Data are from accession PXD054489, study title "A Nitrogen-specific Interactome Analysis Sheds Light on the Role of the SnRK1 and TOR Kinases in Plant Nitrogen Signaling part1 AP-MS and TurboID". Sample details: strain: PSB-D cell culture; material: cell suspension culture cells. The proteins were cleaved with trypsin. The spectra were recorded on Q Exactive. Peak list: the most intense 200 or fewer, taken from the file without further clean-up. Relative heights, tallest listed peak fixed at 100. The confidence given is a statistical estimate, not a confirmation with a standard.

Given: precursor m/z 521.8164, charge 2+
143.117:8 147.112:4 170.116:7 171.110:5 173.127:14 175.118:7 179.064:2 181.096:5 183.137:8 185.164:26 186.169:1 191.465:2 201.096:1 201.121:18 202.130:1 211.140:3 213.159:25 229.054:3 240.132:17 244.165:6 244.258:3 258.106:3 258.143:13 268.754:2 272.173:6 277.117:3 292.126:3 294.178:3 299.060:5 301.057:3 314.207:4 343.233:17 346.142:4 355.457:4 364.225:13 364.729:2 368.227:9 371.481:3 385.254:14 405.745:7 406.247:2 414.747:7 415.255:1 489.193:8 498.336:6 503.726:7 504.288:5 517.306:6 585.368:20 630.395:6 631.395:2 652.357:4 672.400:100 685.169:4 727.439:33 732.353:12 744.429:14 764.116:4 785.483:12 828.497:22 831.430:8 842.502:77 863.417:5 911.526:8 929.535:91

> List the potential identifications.
1. ISGISSLPIR [99%]

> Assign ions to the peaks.
y6 = 672.400 | y9 = 929.535 | y8 = 842.502 | y5 = 585.368 | b2 = 201.121 | b3-H2O = 240.132 | y3 = 385.254 | a2 = 173.127 | b3 = 258.143 | y7 = 785.483 | y3-NH3 = 368.227 | GI-CO internal = 143.117 | y9-H2O = 911.526 | y1 = 175.118 | y4 = 498.336 | GI internal = 171.110

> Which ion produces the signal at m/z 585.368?
m/z 585.368 is due to y5, that is, the last 5 residues (SLPIR), charge 1+.

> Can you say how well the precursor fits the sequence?
By calculation the m/z is 521.8164, which means an error of 0.0 ppm.

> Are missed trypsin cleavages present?
No site was missed.

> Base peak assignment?
Ion y6 is the peak at m/z 672.400: the last 6 residues (SSLPIR), charge 1+.